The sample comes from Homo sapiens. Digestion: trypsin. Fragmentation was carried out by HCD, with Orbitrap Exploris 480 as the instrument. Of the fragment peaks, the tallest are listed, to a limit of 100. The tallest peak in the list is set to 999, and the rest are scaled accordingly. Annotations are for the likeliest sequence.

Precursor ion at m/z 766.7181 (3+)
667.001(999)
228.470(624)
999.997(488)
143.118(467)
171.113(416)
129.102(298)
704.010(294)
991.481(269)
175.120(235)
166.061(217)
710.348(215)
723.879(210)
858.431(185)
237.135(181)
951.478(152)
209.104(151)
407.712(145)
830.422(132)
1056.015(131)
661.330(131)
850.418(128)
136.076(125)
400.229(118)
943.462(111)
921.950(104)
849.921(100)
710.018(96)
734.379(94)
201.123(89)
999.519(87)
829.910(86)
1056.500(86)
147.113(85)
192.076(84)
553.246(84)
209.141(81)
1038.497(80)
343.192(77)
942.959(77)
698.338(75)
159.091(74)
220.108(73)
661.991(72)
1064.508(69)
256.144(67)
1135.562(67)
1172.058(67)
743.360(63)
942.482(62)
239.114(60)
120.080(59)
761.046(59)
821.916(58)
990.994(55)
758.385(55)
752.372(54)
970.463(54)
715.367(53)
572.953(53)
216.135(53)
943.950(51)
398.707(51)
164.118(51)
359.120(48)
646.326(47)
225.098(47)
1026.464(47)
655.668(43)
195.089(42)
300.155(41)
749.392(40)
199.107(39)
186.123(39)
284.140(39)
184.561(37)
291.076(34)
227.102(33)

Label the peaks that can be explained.
175.120 -> y1 +R, 400.229 -> y3 +PQ, 343.192 -> y5++ +RE, 407.712 -> y6++ +E, 943.462 -> y7 +E, 723.879 -> y11++, 829.910 -> y13++ +PD, 858.431 -> y14++ +G, 951.478 -> y15++ +W, 999.997 -> y16++ +P, 667.001 -> y16+++, 1064.508 -> y17++ +E, 710.018 -> y17+++, 171.113 -> b2 +AV, 300.155 -> b3 +E, 398.707 -> y6-H2O++, 715.367 -> y11-NH3++, 849.921 -> y14-NH3++, 942.482 -> y15-H2O++, 942.959 -> y15-NH3++, 990.994 -> y16-H2O++, 991.481 -> y16-NH3++, 1056.015 -> y17-NH3++, 143.118 -> a2, 761.046 -> prec-NH3+++, 159.091 -> immonium W, 710.348 -> y17+++ 13C, 850.418 -> y14-NH3++ 13C

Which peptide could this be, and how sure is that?
1) AVEPWGPDLHRPEEREPQR (99%)